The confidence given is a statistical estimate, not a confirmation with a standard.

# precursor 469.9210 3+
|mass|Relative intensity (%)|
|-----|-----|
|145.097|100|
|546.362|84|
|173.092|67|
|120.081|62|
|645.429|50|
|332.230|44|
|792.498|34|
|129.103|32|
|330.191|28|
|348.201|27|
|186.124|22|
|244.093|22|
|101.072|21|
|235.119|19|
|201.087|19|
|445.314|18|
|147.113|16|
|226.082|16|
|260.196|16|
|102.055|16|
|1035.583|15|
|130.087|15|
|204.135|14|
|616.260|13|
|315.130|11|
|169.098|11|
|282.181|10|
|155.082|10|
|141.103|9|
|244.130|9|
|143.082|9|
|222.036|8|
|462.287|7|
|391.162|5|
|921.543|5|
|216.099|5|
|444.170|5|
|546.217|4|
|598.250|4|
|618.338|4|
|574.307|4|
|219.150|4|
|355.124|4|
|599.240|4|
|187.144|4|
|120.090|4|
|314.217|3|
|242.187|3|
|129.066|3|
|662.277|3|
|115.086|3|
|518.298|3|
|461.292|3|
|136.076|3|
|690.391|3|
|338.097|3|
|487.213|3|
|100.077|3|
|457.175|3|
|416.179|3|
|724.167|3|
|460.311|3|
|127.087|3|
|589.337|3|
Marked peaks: y_1+ (147.113); y_2+ (332.230); y_3+ (445.314); y_4+ (546.362); y_5+ (645.429); y_6+ (792.498); y_7+ (921.543); y_8+ (1035.583); y_8++ (518.298); y_10++ (618.338); b_2+ (173.092); b_3+ (244.130); b_5+ (487.213); b_6+ (616.260); y_1-H2O+ (129.103); y_1-NH3+ (130.087); y_5-H2O++ (314.217); y_9-NH3++ (574.307); b_2-H2O+ (155.082); b_6-H2O+ (598.250); a_2+ (145.097); int(AA-CO) (115.086); int(AA) (143.082); int(AE) (201.087); int(EN-CO) (216.099); int(EN-H2O) (226.082); int(EN) (244.093); int(AEN) (315.130); int(NEF) (391.162); immonium E (102.055); immonium F (120.081)
Assignment: TAAENEFVTLK(+57.02)K
Estimated probability: 0.75

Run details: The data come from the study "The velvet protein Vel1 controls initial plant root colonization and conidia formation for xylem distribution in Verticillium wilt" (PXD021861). The sample analysed here came from Verticillium dahliae JR2. Proteolysis: trypsin. Recorded on Q Exactive HF. Where isotope peaks gave a fragment's charge, it was converted to its singly charged m/z.